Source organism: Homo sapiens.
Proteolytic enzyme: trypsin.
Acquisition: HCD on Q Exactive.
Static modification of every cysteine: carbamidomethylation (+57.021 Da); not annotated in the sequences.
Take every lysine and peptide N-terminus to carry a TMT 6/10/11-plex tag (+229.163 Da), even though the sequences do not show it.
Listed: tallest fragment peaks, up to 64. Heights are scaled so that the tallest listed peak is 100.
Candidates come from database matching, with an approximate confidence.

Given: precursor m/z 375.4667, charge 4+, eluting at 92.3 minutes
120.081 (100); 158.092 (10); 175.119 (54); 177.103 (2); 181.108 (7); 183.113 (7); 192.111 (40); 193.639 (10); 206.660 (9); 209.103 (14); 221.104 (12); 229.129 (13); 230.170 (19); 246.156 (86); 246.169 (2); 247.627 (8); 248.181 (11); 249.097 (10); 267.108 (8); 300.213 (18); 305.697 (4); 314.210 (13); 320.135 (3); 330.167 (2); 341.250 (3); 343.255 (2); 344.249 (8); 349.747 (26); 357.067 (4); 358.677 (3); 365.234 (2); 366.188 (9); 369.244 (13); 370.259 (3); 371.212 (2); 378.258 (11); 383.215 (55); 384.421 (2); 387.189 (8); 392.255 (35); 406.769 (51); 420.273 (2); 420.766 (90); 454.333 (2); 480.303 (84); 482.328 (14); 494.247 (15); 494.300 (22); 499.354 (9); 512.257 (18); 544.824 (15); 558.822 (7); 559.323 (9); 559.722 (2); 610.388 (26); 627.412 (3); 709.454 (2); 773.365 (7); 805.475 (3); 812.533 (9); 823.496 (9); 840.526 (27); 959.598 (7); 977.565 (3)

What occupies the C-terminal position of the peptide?
Arginine, R.

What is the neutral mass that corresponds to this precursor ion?
1497.838 Da. Working: subtract the proton mass 1.00728 from the m/z, then multiply by 4.

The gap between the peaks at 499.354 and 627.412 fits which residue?
Gap of 128.058 observed, consistent with residue mass 128.059 for glutamine (Q).

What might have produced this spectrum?
RLQVGGFEHAR (confidence 99%)

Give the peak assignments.
120.081 is immonium F, 158.092 is y1-NH3, 175.119 is y1, 181.108 is int. HA-CO, 192.111 is y3(2+), 193.639 is b1(2+), 209.103 is int. HA, 229.129 is y2-NH3, 230.170 is intact tag, 246.156 is y2, 247.627 is y4-H2O(2+), 249.097 is int. EH-H2O, 267.108 is int. EH, 305.697 is b3-NH3(2+), 314.210 is b3(2+), 330.167 is y5(2+), 358.677 is y6(2+), 366.188 is y3-NH3, 371.212 is prec-NH3(4+), 383.215 is y3, 387.189 is y7(2+), 392.255 is b5(2+), 420.766 is b6(2+), 482.328 is b2-NH3, 494.247 is y4-H2O, 494.300 is b7(2+), 499.354 is b2, 512.257 is y4, 558.822 is b8(2+), 559.323 is b8(2+) iso1, 610.388 is b3-NH3, 627.412 is b3, 709.454 is b4-NH3, 773.365 is y7, 812.533 is a6, 823.496 is b6-NH3, 840.526 is b6

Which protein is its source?
Mitochondrial thiamine pyrophosphate carrier (SLC25A19, Q9HC21), residues 243 to 253.

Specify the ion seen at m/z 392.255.
m/z 392.255 is identified as b5(2+), representing the first 5 residues (RLQVG), charge 2+.

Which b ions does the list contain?
b1, b2, b3, b5, b6, b7 and b8.

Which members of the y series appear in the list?
y1, y2, y3, y4, y5, y6 and y7.